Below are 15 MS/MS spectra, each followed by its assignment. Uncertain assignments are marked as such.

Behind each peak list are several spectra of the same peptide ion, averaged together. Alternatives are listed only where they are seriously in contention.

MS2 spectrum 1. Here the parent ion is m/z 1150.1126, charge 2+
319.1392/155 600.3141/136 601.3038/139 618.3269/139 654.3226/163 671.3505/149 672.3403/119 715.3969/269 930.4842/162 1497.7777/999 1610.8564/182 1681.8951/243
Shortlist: {"TVFGNVALPLELDNTPKDEVK": "fairly confident"}
PTMs: none | Calculated monoisotopic mass: 2298.2107 Da
Annotation:
1497.7777,y13
715.3969,y6
1681.8951,b16
1610.8564,y14
930.4842,y8
319.1392,FGN internal
671.3505,b7-H2O
601.3038,b6-NH3
618.3269,b6
600.3141,b6-H2O
672.3403,b7-NH3

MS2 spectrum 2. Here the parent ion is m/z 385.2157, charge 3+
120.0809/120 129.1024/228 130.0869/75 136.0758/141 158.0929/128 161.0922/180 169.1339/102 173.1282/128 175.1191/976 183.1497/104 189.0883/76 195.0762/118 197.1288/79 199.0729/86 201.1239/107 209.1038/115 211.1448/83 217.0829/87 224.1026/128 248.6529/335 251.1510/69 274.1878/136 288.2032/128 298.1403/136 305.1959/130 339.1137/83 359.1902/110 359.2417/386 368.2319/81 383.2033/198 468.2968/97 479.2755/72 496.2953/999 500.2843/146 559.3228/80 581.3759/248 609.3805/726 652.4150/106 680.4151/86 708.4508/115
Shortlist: {"TQDTVIHALR": "confident"}
PTMs: none | Calculated monoisotopic mass: 1152.6251 Da
Annotation:
496.2953,y4
175.1191,y1
609.3805,y5
359.2417,y3
248.6529,y4++
305.1959,y5++
288.2032,y2
173.1282,TV-CO internal
158.0929,y1-NH3
708.4508,y6
209.1038,HA internal
201.1239,TV internal
217.0829,DT internal
199.0729,DT-H2O internal
189.0883,DT-CO internal
479.2755,y4-NH3
251.1510,IH internal

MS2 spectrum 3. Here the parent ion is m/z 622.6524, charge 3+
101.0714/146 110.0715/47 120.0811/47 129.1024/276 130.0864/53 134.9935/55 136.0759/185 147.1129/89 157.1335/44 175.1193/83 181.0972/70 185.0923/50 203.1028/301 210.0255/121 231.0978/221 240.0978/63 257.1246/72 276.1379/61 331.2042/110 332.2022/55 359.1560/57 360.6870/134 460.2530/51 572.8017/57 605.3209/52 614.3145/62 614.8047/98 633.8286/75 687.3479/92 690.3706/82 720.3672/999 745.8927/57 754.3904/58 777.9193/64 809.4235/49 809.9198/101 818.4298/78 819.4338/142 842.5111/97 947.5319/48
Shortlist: {"TEQQLTAM(+15.99)KVPYEVGR": "confident"}
PTMs: oxidation on M8 | Calculated monoisotopic mass: 1864.9353 Da
Annotation:
720.3672,y6
203.1028,a2
231.0978,b2
136.0759,Y immonium
101.0714,Q immonium
819.4338,y7
360.6870,y6++
331.2042,y3
809.9198,y14-NH3++
175.1193,y1
690.3706,y12++
818.4298,y14++
633.8286,y11++
257.1246,QQ internal
276.1379,M(+15.99)K internal
359.1560,b3
745.8927,y13-NH3++
332.2022,y3 isotope
460.2530,y4
947.5319,y8

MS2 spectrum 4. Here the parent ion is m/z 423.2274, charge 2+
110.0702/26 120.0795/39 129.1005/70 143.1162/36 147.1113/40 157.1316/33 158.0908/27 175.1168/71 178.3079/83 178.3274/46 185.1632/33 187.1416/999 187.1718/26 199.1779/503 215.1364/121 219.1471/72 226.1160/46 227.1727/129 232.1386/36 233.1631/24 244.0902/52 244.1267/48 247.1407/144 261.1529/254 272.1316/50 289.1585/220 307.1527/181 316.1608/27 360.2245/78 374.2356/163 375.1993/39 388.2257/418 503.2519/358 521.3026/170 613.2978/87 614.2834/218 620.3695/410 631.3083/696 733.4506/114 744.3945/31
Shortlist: {"TLQDVGGR": "confident"}
PTMs: none | Calculated monoisotopic mass: 844.4403 Da
Annotation:
187.1416,a2
631.3083,y6
388.2257,y4
503.2519,y5
289.1585,y3
614.2834,y6-NH3
307.1527,y6-H2O++
215.1364,b2
613.2978,y6-H2O
175.1168,y1
244.0902,QD internal
272.1316,y3-NH3
232.1386,y2
744.3945,y7
158.0908,y1-NH3
316.1608,y6++

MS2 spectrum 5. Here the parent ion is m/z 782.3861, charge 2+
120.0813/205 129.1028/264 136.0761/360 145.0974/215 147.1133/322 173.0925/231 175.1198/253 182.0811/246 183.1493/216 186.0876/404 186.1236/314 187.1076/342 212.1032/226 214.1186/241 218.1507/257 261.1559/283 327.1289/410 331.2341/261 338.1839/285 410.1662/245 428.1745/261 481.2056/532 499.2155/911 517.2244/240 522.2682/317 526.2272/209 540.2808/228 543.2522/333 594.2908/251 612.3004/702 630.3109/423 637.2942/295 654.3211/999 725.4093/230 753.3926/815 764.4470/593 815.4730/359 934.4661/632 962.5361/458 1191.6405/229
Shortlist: {"TAN(+0.98)GTAIPIGGGSANVY": "fairly confident"}
PTMs: deamidation on N3 | Calculated monoisotopic mass: 1562.7577 Da
Annotation:
499.2155,b6-H2O
612.3004,b7-H2O
934.4661,y10
630.3109,b7
327.1289,b4-H2O
136.0761,Y immonium
428.1745,b5-H2O
182.0811,y1
517.2244,b6
173.0925,b2
145.0974,a2

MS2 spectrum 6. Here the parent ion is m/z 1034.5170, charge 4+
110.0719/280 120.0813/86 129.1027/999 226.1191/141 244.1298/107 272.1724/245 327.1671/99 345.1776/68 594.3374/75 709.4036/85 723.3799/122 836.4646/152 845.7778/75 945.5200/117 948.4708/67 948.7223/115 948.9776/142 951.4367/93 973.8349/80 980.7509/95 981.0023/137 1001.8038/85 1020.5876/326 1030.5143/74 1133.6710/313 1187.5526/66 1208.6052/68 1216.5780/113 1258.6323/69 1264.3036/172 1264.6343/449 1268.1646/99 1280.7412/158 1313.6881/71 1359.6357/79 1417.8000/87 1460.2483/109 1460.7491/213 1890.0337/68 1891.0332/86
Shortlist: {"TDKPAFSFQGHPEASPGPHDAAPLFDHFIALIEQYRK": "fairly confident"}
PTMs: none | Calculated monoisotopic mass: 4134.0388 Da
Annotation:
129.1027,y1-H2O
1264.6343,y34+++ isotope
1020.5876,y8
1133.6710,y9
110.0719,H immonium
1460.7491,y26++ isotope
1264.3036,y34+++
1280.7412,y10
836.4646,y6
948.9776,y34++++ 2nd isotope
723.3799,y5
945.5200,y15++
948.7223,y34++++ isotope
1216.5780,b11
1460.2483,y26++
244.1298,DK internal
327.1671,b3-H2O
1268.1646,y22++
1417.8000,y11
120.0813,F immonium
1891.0332,y15 isotope
709.4036,y11++
973.8349,y26+++
1359.6357,b26++
594.3374,y4
845.7778,y22+++
1890.0337,y15
345.1776,b3
948.4708,y34++++

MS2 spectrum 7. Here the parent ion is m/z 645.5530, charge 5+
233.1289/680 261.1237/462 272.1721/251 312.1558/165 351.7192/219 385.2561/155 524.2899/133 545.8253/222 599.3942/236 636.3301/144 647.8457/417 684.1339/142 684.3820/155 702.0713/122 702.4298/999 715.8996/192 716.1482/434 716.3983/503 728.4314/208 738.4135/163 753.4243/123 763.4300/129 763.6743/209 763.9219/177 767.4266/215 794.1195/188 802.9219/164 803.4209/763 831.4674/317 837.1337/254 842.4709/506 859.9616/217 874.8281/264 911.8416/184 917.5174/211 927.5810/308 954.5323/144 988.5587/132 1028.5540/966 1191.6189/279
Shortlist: {"TATAQQLEYLKN(+0.98)SIKSIQDYPKPGILFR": "tentative"}
Annotation:
702.4298,y6
831.4674,y14++
927.5810,y8
545.8253,y9++
351.7192,y6++
767.4266,y13++

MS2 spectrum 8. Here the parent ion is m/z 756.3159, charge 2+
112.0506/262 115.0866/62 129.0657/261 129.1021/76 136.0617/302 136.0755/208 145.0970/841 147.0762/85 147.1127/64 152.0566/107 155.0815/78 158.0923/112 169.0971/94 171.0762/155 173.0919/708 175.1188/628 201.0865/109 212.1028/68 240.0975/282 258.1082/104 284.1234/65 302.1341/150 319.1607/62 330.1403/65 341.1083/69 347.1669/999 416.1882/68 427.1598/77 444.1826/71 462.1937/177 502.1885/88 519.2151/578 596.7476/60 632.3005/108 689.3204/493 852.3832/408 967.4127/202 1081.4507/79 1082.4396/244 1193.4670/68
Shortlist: {"TAEQN(+0.98)N(+0.98)YGIGN(+0.98)GDR": "confident"}
PTMs: deamidation on N5, deamidation on N6 and deamidation on N11 | Calculated monoisotopic mass: 1510.6172 Da
Annotation:
347.1669,y3
145.0970,a2
173.0919,b2
175.1188,y1
519.2151,y5
689.3204,y7
852.3832,y8
240.0975,EQ-H2O internal
1082.4396,y10
136.0755,Y immonium
967.4127,y9
462.1937,y4
302.1341,b3
158.0923,y1-NH3
201.0865,AE internal
632.3005,y6
258.1082,EQ internal
502.1885,y5-NH3
155.0815,b2-H2O
444.1826,y4-H2O
1193.4670,y11-NH3
330.1403,y3-NH3
284.1234,b3-H2O
596.7476,y11-H2O++

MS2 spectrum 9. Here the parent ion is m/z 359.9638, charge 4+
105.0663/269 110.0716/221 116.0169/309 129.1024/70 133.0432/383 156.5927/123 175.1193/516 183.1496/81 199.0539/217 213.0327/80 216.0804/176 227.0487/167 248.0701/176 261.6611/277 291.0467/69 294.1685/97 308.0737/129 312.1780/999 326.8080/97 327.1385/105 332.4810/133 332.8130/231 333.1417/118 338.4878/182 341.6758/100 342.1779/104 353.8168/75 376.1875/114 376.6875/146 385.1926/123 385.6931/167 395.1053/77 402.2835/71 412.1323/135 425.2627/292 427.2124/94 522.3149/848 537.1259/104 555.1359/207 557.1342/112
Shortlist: {"THNAGVKEVVVKR": "tentative"}
Annotation:
175.1193,y1
110.0716,H immonium
402.2835,y3

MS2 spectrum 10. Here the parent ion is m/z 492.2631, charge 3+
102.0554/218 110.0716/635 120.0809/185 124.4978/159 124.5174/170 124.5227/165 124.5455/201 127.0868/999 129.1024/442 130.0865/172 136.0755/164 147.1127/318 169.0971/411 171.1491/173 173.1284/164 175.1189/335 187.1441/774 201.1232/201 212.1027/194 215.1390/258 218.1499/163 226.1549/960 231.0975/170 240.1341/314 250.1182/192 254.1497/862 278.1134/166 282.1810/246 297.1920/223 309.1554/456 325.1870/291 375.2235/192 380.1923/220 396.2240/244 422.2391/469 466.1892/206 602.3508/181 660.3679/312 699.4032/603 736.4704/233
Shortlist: {"TITEQEINQSLAK": "fairly confident"}
PTMs: none | Calculated monoisotopic mass: 1473.7675 Da
Annotation:
187.1441,a2
129.1024,y1-H2O
147.1127,y1
660.3679,y6
215.1390,b2
102.0554,E immonium
201.1232,y2-NH3
130.0865,y1-NH3
218.1499,y2

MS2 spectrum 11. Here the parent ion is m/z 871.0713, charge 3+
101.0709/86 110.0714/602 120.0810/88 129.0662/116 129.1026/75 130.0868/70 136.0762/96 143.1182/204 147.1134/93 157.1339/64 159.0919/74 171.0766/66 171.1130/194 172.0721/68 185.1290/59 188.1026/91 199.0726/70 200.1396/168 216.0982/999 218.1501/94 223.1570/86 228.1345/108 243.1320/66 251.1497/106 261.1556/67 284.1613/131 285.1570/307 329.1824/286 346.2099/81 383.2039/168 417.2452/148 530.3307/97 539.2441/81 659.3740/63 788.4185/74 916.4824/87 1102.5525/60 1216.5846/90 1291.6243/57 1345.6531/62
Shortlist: {"TNLAGLMDGYFHHEASIEGGQHLN": "tentative"}
Annotation:
216.0982,b2
110.0714,H immonium
329.1824,b3
143.1182,GL-CO internal
171.1130,GL internal
383.2039,y3
129.0662,AG internal
228.1345,y2-H2O
251.1497,HL internal
136.0762,Y immonium
188.1026,a2
120.0810,F immonium
101.0709,Q immonium
223.1570,HL-CO internal
199.0726,b2-NH3
243.1320,IE internal
157.1339,LA-CO internal
185.1290,LA internal
1291.6243,y12

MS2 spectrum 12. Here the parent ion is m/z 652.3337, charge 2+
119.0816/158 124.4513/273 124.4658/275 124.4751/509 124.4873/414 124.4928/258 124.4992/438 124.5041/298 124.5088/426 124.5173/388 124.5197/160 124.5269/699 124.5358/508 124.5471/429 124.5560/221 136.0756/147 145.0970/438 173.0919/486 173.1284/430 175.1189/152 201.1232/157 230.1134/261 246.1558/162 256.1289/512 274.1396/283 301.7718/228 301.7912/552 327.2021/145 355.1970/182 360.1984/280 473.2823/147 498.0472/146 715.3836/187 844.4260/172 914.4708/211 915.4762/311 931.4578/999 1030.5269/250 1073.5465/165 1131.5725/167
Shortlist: {"TATVSENQLGQR": "confident"}
PTMs: none | Calculated monoisotopic mass: 1302.6528 Da
Annotation:
931.4578,y8
256.1289,b3-H2O
173.0919,b2
145.0970,a2
274.1396,b3
360.1984,y3
1030.5269,y9
715.3836,y6
355.1970,b4-H2O
844.4260,y7
1131.5725,y10
175.1189,y1
473.2823,y4

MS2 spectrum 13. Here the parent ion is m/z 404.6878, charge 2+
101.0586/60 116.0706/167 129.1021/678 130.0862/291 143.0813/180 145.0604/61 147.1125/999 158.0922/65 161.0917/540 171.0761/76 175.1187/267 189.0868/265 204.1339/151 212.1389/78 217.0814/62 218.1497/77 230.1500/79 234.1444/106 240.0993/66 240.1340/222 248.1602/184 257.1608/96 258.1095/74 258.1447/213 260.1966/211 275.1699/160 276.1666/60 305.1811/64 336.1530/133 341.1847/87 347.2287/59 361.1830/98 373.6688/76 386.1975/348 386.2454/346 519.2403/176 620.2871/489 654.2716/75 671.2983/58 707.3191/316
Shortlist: {"TSTDEQK": "confident"}
PTMs: none | Calculated monoisotopic mass: 807.3610 Da
Annotation:
147.1125,y1
129.1021,y1-H2O
161.0917,a2
620.2871,y5
386.1975,y3-H2O
707.3191,y6
130.0862,y1-NH3
189.0868,b2
258.1447,y2-NH3
519.2403,y4
275.1699,y2
257.1608,y2-H2O
171.0761,b2-H2O
258.1095,EQ internal
240.0993,EQ-H2O internal
217.0814,TD internal

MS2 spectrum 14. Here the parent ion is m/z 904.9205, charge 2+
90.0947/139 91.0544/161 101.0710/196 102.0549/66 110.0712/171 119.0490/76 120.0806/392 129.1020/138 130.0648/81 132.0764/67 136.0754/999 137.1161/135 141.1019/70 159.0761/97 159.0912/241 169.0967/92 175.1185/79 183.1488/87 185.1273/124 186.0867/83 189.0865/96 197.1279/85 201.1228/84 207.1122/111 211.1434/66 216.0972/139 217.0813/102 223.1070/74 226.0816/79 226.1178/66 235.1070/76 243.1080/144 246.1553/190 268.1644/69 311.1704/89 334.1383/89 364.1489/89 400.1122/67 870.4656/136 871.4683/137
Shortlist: {"TSYSEFLSQLANQYAS": "tentative"}
Annotation:
136.0754,Y immonium
120.0806,F immonium
101.0710,Q immonium
159.0761,y2-H2O
189.0865,b2
334.1383,b3-H2O
364.1489,SEF internal
102.0549,E immonium

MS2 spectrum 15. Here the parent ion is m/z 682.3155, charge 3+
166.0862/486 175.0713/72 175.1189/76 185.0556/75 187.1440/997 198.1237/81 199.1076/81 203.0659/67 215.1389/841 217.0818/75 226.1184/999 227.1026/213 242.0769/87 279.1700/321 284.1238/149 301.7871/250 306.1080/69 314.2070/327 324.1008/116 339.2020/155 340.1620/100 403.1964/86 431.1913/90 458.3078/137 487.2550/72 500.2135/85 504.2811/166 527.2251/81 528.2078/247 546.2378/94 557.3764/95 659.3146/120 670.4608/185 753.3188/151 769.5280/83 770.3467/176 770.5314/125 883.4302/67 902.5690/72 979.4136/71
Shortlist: {"TLVYC(+57.02)SEGSPEGFNPQLF": "fairly confident"}
PTMs: carbamidomethylation on C5 | Calculated monoisotopic mass: 2043.9248 Da
Annotation:
226.1184,PQ internal
187.1440,a2
215.1389,b2
166.0862,y1
314.2070,b3
279.1700,y2
227.1026,PE internal
504.2811,y4
339.2020,PQL internal
284.1238,PEG internal
324.1008,YC(+57.02) internal
340.1620,NPQ internal
431.1913,PEGF internal
199.1076,PE-CO internal
198.1237,PQ-CO internal
217.0818,SE internal
487.2550,y4-NH3
979.4136,b9-H2O

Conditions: Sample origin: Escherichia coli. The method of fragmentation was HCD.